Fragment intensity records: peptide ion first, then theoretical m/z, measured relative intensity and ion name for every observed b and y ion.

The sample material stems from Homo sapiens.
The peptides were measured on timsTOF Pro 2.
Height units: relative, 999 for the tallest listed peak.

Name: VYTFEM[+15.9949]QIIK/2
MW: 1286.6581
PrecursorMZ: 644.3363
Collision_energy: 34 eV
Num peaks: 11
364.187 487 b3
373.281 506 y3
501.340 142 y4
511.255 413 b4
648.375 382 y5
777.417 703 y6
915.392 191 b7
924.486 654 y7
1025.534 999 y8
1028.476 271 b8
1188.597 247 y9

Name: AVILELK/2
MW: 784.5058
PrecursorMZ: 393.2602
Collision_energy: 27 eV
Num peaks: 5
260.197 353 y2
284.197 999 b3
389.239 446 y3
502.324 430 y4
615.408 853 y5

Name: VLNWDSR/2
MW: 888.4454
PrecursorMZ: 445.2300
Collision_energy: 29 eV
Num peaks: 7
213.160 910 b2
262.151 999 y2
377.178 282 y3
513.282 483 b4
628.309 758 b5
677.300 596 y5
790.384 620 y6

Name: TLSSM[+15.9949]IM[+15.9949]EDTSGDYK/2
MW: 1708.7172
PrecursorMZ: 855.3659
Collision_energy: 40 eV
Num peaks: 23
215.139 438 b2
302.171 339 b3
310.176 814 y2
389.203 469 b4
425.203 579 y3
482.225 999 y4
536.238 407 b5
569.257 210 y5
649.323 913 b6
670.304 623 y6
785.331 204 y7
796.358 351 b7
914.374 506 y8
925.401 542 b8
1040.427 308 b9
1061.409 290 y9
1141.475 68 b10
1174.493 234 y10
1228.507 327 b11
1321.529 160 y11
1400.556 389 b13
1408.561 579 y12
1495.593 142 y13